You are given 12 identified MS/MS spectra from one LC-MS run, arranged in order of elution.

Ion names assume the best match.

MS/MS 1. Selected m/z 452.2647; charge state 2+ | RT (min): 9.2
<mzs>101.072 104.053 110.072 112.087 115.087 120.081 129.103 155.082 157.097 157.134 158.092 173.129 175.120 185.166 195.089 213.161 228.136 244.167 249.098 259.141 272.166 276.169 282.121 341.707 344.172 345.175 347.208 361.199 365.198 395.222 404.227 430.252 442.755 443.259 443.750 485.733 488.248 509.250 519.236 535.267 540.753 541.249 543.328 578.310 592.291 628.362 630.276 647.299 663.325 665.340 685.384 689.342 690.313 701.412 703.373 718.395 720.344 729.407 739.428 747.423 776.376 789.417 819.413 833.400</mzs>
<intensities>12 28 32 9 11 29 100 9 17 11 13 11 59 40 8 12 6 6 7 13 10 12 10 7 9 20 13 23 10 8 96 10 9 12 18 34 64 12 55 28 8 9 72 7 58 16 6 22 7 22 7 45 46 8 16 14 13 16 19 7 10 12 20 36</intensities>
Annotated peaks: 175.120 [y1 +R]; 276.169 [y2 +T]; 347.208 [y3 +A]; 543.328 [y5 +PV]; 272.166 [y5^2]; 361.199 [b3 +FGR]; 628.362 [b6 +PVA]; 729.407 [b7 +T]; 158.092 [y1-NH3]; 259.141 [y2-NH3]; 341.707 [y6-NH3^2]; 739.428 [y7-NH3]; 344.172 [b3-NH3]; 701.412 [a7]; 443.259 [p-H2O^2]; 443.750 [p-NH3^2]; 112.087 [immonium R-NH3]; 120.081 [immonium F]
Peptide candidates:
* FGRPVATR (firm)
Theoretical neutral mass: 902.5086 Da; Bonds covered: 4 of 7; Observed mass: 902.515 Da
Probably mixed in: GVVQHGSPGMGATR, 3+, precursor 451.90. Ions: 157.097 [b2]; 404.227 [y4]; 535.267 [y5]; 578.310 [b6]; 592.291 [y6]; 665.340 [b7]; 689.342 [y7]; 776.376 [y8]; 819.413 [b9]; 833.400 [y9]

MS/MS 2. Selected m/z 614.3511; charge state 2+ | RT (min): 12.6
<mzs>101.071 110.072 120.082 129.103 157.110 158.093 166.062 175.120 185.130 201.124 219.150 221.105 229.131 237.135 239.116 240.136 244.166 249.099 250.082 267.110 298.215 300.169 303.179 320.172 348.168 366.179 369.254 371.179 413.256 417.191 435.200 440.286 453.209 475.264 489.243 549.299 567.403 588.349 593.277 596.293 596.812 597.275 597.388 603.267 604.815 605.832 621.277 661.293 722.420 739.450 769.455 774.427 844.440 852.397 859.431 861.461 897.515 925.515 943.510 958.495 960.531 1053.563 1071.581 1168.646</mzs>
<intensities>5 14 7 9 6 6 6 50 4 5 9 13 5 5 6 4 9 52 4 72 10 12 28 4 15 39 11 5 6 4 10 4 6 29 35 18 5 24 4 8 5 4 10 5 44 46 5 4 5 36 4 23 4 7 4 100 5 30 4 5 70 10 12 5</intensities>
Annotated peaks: 175.120 [y1 +R]; 303.179 [y2 +Q]; 489.243 [y4 +GE]; 661.293 [y6 +GD]; 859.431 [y8 +VV]; 958.495 [y9 +V]; 1071.581 [y10 +L]; 567.403 [b5]; 739.450 [b7 +GD]; 925.515 [b9 +GE]; 157.110 [y1-H2O]; 158.093 [y1-NH3]; 722.420 [b7-NH3]; 897.515 [a9]; 605.832 [p-NH3^2]; 298.215 [internal VVV]; 101.071 [immonium Q]
Peptide candidates:
* RLVVVGDGEQR (firm)
Theoretical neutral mass: 1226.6731 Da; Bonds covered: 7 of 10; Observed mass: 1226.688 Da
Probably mixed in: EHVSWIGKDR, 2+, precursor 613.82. Ions: 267.110 [b2]; 366.179 [b3]; 453.209 [b4]; 475.264 [y4]; 588.349 [y5]; 774.427 [y6]; 861.461 [y7]; 960.531 [y8]

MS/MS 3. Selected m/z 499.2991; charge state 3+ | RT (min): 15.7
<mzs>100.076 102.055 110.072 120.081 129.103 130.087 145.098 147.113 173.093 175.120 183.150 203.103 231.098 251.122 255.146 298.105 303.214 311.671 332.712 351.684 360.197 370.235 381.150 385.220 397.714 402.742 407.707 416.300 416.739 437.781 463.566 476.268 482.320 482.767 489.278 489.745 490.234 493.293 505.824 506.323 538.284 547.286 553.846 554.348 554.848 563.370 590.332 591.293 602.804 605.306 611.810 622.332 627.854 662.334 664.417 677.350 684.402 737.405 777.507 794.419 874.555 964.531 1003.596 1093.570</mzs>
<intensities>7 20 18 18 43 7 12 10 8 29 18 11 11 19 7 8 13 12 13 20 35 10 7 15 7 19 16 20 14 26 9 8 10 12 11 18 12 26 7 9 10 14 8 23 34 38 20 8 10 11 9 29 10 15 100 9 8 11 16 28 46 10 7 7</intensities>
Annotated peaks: 175.120 [y1 +R]; 303.214 [y2 +K]; 416.300 [y3 +L]; 563.370 [y4 +F]; 664.417 [y5 +T]; 332.712 [y5^2]; 777.507 [y6 +I]; 874.555 [y7 +P]; 437.781 [y7^2]; 1003.596 [y8 +E]; 627.854 [y10^2 +NH]; 684.402 [y11^2 +L]; 493.293 [b4]; 622.332 [b5 +E]; 311.671 [b5^2]; 360.197 [b6^2 +P]; 416.739 [b7^2 +I]; 476.268 [b4-NH3]; 605.306 [b5-NH3]; 351.684 [b6-NH3^2]; 381.150 [internal NHE]; 102.055 [immonium E]; 110.072 [immonium H]; 120.081 [immonium F]
Peptide candidates:
* KLNHEPITFLKR (firm)
Theoretical neutral mass: 1494.8671 Da; Bonds covered: 10 of 11; Observed mass: 1494.875 Da

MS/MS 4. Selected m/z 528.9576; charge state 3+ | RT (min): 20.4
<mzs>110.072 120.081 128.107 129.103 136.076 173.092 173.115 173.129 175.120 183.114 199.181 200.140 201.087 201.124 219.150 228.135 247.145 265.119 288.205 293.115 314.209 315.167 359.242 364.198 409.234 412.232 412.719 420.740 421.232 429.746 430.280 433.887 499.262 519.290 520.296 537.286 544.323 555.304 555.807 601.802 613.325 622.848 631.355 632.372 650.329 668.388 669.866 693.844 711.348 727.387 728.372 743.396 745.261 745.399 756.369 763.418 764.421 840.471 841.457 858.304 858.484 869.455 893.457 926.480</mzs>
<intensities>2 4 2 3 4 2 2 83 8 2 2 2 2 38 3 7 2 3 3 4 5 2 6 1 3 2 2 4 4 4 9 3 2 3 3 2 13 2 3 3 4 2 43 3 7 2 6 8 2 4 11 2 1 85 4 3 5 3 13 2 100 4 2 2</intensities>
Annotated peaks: 175.120 [y1 +R]; 926.480 [y8]; 499.262 [y9^2 +A]; 555.807 [y10^2 +L]; 613.325 [y11^2 +D]; 669.866 [y12^2 +L]; 743.396 [y13^2 +F]; 247.145 [b2 +VF]; 219.150 [a2]; 110.072 [immonium H]; 120.081 [immonium F]
Peptide candidates:
* VFLDLASQEKAHAR (good)
Theoretical neutral mass: 1583.8420 Da; Bonds covered: 7 of 13; Observed mass: 1583.851 Da
Probably mixed in: SILNSNAALR, 2+, precursor 529.80. Ions: 201.124 [b2]; 288.205 [y2]; 314.209 [b3]; 359.242 [y3]; 430.280 [y4]; 544.323 [y5]; 631.355 [y6]; 745.399 [y7]; 858.484 [y8]

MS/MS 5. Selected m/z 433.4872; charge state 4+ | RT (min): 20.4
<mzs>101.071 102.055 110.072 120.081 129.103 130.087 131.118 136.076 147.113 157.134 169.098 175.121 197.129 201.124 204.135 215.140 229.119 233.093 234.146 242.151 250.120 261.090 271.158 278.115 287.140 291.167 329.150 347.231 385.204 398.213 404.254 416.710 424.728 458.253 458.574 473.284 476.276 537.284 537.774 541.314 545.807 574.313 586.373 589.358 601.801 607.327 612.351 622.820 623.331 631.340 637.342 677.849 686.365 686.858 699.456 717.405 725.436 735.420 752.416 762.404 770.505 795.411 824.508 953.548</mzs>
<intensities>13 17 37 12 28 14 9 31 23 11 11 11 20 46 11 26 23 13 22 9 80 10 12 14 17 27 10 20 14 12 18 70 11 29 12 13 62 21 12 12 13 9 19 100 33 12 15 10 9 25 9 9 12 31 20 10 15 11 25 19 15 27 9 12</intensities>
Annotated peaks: 147.113 [y1 +K]; 204.135 [y2 +G]; 291.167 [y3 +S]; 404.254 [y4 +I]; 541.314 [y5 +H]; 271.158 [y5^2]; 612.351 [y6 +A]; 725.436 [y7 +L]; 824.508 [y8 +V]; 953.548 [y9 +E]; 545.807 [y10^2 +H]; 574.313 [y11^2 +G]; 631.340 [y12^2 +N]; 229.119 [b2 +VE]; 129.103 [y1-H2O]; 130.087 [y1-NH3]; 686.365 [y13-H2O^2]; 686.858 [y13-NH3^2]; 201.124 [a2]; 101.071 [immonium Q]; 102.055 [immonium E]; 110.072 [immonium H]
Peptide candidates:
* VELQNGHEVLAHISGK (firm)
Theoretical neutral mass: 1729.9111 Da; Bonds covered: 13 of 15; Observed mass: 1729.920 Da

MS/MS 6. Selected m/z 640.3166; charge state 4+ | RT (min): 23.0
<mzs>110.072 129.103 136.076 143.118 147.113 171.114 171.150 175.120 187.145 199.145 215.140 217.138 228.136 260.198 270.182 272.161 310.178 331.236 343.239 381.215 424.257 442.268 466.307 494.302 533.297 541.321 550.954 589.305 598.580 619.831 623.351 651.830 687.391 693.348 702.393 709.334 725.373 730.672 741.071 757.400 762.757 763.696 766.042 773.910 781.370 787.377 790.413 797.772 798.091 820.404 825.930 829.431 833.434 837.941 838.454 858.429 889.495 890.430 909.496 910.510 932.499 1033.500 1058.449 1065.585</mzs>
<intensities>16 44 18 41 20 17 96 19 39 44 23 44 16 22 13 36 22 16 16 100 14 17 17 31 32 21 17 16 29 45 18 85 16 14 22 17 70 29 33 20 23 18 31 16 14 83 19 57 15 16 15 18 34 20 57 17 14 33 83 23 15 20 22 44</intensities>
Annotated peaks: 175.120 [y1 +R]; 651.830 [y11^2]; 890.430 [y16^2]; 730.672 [y20^3]; 763.696 [y21^3 +V]; 787.377 [y22^3 +A]; 820.404 [y23^3 +V]; 199.145 [b2 +VV]; 270.182 [b3 +A]; 619.831 [y11-CH4SO^2]; 858.429 [y16-CH4SO^2]; 171.150 [a2]; 110.072 [immonium H]; 136.076 [immonium Y]
Peptide candidates:
* VVAVTDGHGAAYDPEGLDRAELM(ox)R (good)
Theoretical neutral mass: 2557.2231 Da; Bonds covered: 7 of 23; Observed mass: 2557.237 Da
Probably mixed in: TLGVAIGNELHR, 2+, precursor 640.37. Ions: 215.140 [b2]; 272.161 [b3]; 442.268 [b5]; 725.373 [y6]; 838.454 [y7]; 909.496 [y8]; 1065.585 [y10]

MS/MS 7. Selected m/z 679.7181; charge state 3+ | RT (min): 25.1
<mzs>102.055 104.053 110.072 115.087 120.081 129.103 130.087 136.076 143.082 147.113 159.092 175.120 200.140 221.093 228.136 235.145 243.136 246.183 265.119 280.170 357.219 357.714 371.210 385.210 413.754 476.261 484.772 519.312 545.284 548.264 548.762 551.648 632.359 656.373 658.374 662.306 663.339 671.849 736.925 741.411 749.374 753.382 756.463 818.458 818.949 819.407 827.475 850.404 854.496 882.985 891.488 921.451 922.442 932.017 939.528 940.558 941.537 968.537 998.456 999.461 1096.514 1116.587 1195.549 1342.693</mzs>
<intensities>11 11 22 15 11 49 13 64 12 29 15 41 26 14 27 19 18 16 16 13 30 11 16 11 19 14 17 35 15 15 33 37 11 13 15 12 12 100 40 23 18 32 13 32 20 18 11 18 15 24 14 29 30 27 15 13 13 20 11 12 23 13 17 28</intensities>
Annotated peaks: 175.120 [y1 +R]; 280.170 [y4^2 +RVE]; 891.488 [y15^2]; 632.359 [y16^3 +L]; 143.082 [b2 +AA]; 385.210 [b4 +LE]; 932.017 [b17^2]; 736.925 [y13-NH3^2]; 818.458 [y14-NH3^2]; 115.087 [a2]; 102.055 [immonium E]; 136.076 [immonium Y]
Peptide candidates:
* AALEYPRPLGLAPERVER (good)
Theoretical neutral mass: 2036.1167 Da; Bonds covered: 5 of 17; Observed mass: 2036.132 Da

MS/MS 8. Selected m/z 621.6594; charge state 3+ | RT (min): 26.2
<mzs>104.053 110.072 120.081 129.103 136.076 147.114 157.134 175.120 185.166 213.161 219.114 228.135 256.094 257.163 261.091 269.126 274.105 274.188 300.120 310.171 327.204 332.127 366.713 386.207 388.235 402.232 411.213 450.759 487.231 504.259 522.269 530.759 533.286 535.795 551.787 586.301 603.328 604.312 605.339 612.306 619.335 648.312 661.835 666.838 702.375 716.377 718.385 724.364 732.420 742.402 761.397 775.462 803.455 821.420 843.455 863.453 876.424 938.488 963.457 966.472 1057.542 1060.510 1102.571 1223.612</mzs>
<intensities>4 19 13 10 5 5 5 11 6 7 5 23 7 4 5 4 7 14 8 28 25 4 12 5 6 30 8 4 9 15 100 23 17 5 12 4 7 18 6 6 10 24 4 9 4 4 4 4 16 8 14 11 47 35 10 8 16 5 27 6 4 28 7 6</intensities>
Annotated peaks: 175.120 [y1 +R]; 533.286 [y4 +TAW]; 648.312 [y5 +D]; 761.397 [y6 +I]; 876.424 [y7 +D]; 963.457 [y8 +S]; 1060.510 [y9 +P]; 530.759 [y9^2]; 863.453 [y15^2]; 619.335 [b5]; 310.171 [b5^2]; 732.420 [b6 +L]; 366.713 [b6^2]; 803.455 [b7 +A]; 402.232 [b7^2]; 450.759 [b8^2 +P]; 1102.571 [b10 +SD]; 551.787 [b10^2]; 775.462 [a7]; 300.120 [internal PSD]; 110.072 [immonium H]
Peptide candidates:
* HLRPDLAPSDIDTAWR (firm)
Theoretical neutral mass: 1861.9435 Da; Bonds covered: 10 of 15; Observed mass: 1861.956 Da

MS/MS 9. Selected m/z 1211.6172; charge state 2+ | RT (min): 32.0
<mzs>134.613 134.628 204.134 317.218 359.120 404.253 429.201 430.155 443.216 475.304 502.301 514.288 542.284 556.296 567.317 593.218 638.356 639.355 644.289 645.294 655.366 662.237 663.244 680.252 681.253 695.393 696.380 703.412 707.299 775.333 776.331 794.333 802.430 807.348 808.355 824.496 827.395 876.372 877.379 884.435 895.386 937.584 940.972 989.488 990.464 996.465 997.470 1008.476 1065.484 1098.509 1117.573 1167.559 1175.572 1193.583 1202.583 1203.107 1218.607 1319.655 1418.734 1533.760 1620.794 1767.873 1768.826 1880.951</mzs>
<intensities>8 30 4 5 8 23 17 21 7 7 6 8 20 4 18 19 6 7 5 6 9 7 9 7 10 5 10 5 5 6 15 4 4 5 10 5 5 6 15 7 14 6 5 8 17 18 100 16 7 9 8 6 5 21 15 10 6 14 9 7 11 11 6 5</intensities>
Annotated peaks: 475.304 [y4]; 703.412 [y6 +ID]; 989.488 [y9 +GND]; 1117.573 [y11 +GA]; 1218.607 [y12 +T]; 1319.655 [y13 +T]; 1418.734 [y14 +V]; 1533.760 [y15 +D]; 1620.794 [y16 +S]; 1767.873 [y17 +F]; 884.435 [y17^2]; 1880.951 [y18 +I]; 940.972 [y18^2]; 429.201 [b4]; 542.284 [b5 +I]; 655.366 [b6 +I]; 802.430 [b7 +F]; 514.288 [a5]; 1202.583 [p-H2O^2]; 1203.107 [p-NH3^2]; 443.216 [internal AEEI]
Peptide candidates:
* VAEEIIFSDVTTGAGNDIDRATK (firm)
Theoretical neutral mass: 2421.2023 Da; Bonds covered: 12 of 22; Observed mass: 2421.220 Da

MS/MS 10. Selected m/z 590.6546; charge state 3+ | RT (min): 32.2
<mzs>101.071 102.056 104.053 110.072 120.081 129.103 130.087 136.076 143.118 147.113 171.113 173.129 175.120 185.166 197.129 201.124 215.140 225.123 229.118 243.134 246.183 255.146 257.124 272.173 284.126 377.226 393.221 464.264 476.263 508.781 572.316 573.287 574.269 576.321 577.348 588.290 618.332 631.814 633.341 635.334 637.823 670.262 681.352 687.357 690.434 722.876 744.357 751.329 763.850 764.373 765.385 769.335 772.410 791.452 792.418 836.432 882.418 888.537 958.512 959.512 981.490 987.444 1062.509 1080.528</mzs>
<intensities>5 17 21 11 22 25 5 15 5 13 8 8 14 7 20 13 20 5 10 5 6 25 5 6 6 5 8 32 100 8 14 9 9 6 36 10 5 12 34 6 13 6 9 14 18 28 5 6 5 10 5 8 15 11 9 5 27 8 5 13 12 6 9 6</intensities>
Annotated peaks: 175.120 [y1 +R]; 464.264 [y4 +AAF]; 577.348 [y5 +L]; 690.434 [y6 +L]; 888.537 [y8 +PT]; 882.418 [b8]; 1080.528 [b10 +PT]; 1062.509 [b10-H2O]; 185.166 [a2]; 101.071 [immonium Q]; 104.053 [immonium M]; 110.072 [immonium H]; 120.081 [immonium F]
Peptide candidates:
* VLAHMSQDPTLLAAFR (good)
Theoretical neutral mass: 1768.9294 Da; Bonds covered: 5 of 15; Observed mass: 1768.942 Da

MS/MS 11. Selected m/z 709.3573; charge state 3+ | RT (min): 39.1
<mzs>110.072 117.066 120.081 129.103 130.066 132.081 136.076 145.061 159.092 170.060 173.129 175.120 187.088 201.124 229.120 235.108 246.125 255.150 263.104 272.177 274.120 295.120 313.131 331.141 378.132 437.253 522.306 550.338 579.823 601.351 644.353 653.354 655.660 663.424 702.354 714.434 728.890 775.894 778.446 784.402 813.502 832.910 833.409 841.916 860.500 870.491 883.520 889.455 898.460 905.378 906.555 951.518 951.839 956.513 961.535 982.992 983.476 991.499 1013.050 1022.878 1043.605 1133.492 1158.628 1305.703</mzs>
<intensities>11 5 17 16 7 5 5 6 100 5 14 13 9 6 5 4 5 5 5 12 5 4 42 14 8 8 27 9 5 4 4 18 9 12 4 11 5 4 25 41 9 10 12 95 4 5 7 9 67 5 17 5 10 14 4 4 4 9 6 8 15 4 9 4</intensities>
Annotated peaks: 175.120 [y1 +R]; 437.253 [y3 +YV]; 550.338 [y4 +L]; 663.424 [y5 +I]; 778.446 [y6 +D]; 1043.605 [y8 +HK]; 522.306 [y8^2]; 1158.628 [y9 +D]; 579.823 [y9^2]; 1305.703 [y10 +F]; 653.354 [y10^2]; 784.402 [y12^2 +FD]; 841.916 [y13^2 +D]; 898.460 [y14^2 +L]; 991.499 [y15^2 +W]; 145.061 [b2 +GS]; 331.141 [b3 +W]; 644.353 [y10-H2O^2]; 702.354 [y11-NH3^2]; 775.894 [y12-NH3^2]; 832.910 [y13-H2O^2]; 833.409 [y13-NH3^2]; 889.455 [y14-H2O^2]; 982.992 [y15-NH3^2]; 313.131 [b3-H2O]; 117.066 [a2]; 201.124 [internal LD-CO]; 229.120 [internal LD]; 235.108 [internal DF-CO]; 246.125 [internal SW-CO]; 263.104 [internal DF]; 274.120 [internal SW]; 378.132 [internal DFD]; 110.072 [immonium H]; 120.081 [immonium F]; 136.076 [immonium Y]; 159.092 [immonium W]
Peptide candidates:
* GSWLDFDFDHKDILYVR (firm)
Theoretical neutral mass: 2125.0269 Da; Bonds covered: 12 of 16; Observed mass: 2125.050 Da
Probably mixed in: FRTPVLVLGDAIVGQMKEPVTPWKR, 4+, precursor 710.16. Ions: 601.351 [b5]; 714.434 [b6]; 813.502 [b7]; 883.520 [y7]

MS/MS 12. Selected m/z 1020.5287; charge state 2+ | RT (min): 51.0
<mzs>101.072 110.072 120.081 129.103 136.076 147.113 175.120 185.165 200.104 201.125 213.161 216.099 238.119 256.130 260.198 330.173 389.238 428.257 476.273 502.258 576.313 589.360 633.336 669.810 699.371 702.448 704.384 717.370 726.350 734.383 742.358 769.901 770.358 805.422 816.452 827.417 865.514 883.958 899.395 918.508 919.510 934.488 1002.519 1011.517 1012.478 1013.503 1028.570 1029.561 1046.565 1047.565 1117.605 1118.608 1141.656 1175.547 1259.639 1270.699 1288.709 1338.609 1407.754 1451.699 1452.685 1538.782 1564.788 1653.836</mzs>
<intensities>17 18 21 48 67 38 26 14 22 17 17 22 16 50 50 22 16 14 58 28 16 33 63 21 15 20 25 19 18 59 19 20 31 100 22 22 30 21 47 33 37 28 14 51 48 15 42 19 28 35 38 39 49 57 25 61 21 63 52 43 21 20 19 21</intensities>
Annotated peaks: 147.113 [y1 +K]; 260.198 [y2 +I]; 389.238 [y3 +E]; 476.273 [y4 +S]; 589.360 [y5 +L]; 702.448 [y6 +L]; 865.514 [y7 +Y]; 1028.570 [y8 +Y]; 1141.656 [y9 +L]; 1270.699 [y10 +E]; 1407.754 [y11 +H]; 704.384 [y11^2]; 1538.782 [y12 +M]; 769.901 [y12^2]; 1653.836 [y13 +D]; 827.417 [y13^2]; 883.958 [y14^2 +L]; 934.488 [y15^2 +T]; 502.258 [b5]; 770.358 [b7 +MH]; 899.395 [b8 +E]; 1012.478 [b9 +L]; 1175.547 [b10 +Y]; 1338.609 [b11 +Y]; 669.810 [b11^2]; 1451.699 [b12 +L]; 726.350 [b12^2]; 1564.788 [b13 +L]; 129.103 [y1-H2O]; 256.130 [b3-H2O]; 742.358 [a7]; 1011.517 [p-H2O^2]; 201.125 [internal LS]; 110.072 [immonium H]; 136.076 [immonium Y]
Peptide candidates:
* ATTLDMHELYYLLSEIK (firm)
Theoretical neutral mass: 2039.0285 Da; Bonds covered: 15 of 16; Observed mass: 2039.043 Da

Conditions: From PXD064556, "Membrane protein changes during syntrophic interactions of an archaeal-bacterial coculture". Species listed for the study: Nitratidesulfovibrio vulgaris str. Hildenborough and Methanococcus maripaludis S2. Sample conditions: material: whole cells; medium: CCMA medium, anaerobic, 37 °C; time: stationary phase. Enzyme: trypsin. Spectra from Orbitrap Exploris 480, fragmentation method HCD.